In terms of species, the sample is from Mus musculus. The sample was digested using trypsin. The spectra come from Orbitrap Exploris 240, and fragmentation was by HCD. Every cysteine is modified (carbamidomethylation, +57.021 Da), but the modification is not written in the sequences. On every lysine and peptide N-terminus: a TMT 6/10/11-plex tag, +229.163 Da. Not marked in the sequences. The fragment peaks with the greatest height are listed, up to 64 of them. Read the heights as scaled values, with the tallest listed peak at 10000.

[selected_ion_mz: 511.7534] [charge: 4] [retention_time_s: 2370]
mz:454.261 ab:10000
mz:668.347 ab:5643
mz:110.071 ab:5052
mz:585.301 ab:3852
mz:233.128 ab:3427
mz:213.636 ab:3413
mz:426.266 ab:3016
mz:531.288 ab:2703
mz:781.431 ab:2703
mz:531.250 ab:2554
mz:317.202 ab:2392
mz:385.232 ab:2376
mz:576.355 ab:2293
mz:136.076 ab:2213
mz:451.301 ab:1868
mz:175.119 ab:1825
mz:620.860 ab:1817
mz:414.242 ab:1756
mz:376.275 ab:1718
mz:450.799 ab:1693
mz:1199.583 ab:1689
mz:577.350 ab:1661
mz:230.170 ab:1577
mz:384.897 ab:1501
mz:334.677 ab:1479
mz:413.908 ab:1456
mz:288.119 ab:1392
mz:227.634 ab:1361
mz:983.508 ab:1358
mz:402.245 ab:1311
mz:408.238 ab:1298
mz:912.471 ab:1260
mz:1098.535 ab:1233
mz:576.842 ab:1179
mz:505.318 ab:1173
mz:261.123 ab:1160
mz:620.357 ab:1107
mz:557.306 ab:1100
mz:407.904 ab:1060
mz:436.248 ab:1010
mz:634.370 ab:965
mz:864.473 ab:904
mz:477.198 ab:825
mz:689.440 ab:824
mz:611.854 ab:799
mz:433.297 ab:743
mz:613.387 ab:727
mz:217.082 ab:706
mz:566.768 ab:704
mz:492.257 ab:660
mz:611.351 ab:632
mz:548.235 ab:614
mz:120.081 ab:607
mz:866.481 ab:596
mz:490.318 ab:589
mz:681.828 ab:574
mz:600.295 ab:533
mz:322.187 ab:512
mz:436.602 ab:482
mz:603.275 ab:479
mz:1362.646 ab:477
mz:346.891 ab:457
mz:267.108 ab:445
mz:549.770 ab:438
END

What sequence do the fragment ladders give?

For the precursor at m/z 511.7534 in charge state 4+, the neutral mass is 2042.984 Da.

y ladder, read from the C-terminal end, beginning with water plus a proton (19.018):
y1 175.119: +156.101 = R
y3 402.245: +227.126 = possibly A + R, or L/I + N, or Q + V (order not shown)
y4 531.288: +129.043 = E
y5 668.347: +137.059 = H
y6 781.431: +113.084 = L/I
y7 912.471: +131.040 = M
y8 983.508: +71.037 = A
y9 1098.535: +115.027 = D
y10 1199.583: +101.048 = T
y11 1362.646: +163.063 = Y
Beyond the last y ion, up to the whole peptide (MH+): 681.35 = an unassigned stretch

b-ion series, N-terminus onward, starting at 1.007 (a proton):
b1 317.202: +316.195 = S with the terminal +229.16
b2 454.261: +137.059 = H
b3 585.301: +131.040 = M

From b 585.301, y 1362.646 and the neutral mass: 97.05 = P

These steps get as far as SHMPYTDAMLHE<227.126>R, leaving the gaps open. L = Leu or Ile.

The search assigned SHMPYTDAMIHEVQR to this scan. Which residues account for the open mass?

The gap of 227.126 is VQ, calculated 227.127.
The peptide's calculated mass is 2042.987 Da.

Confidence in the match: 0.99
Identified fragments:
ion	m/z
y1	175.119
y3	402.245
y4	531.288
y5	668.347
y5^2	334.677
y6	781.431
y7	912.471
y8	983.508
y8^2	492.257
y9	1098.535
y9^2	549.770
y10	1199.583
y10^2	600.295
y11	1362.646
y11^2	681.828
b1	317.202
b2	454.261
b2^2	227.634
b3	585.301
b7^2	531.250
b8^2	566.768
b2-H2O	436.248
a2	426.266
a3	557.306
internal-TD	217.082
internal-PY-CO	233.128
internal-PY	261.123
internal-HE	267.108
internal-TDA	288.119
internal-PYTD	477.198
internal-PYTDA	548.235
immonium H	110.071
immonium Y	136.076
intact tag	230.170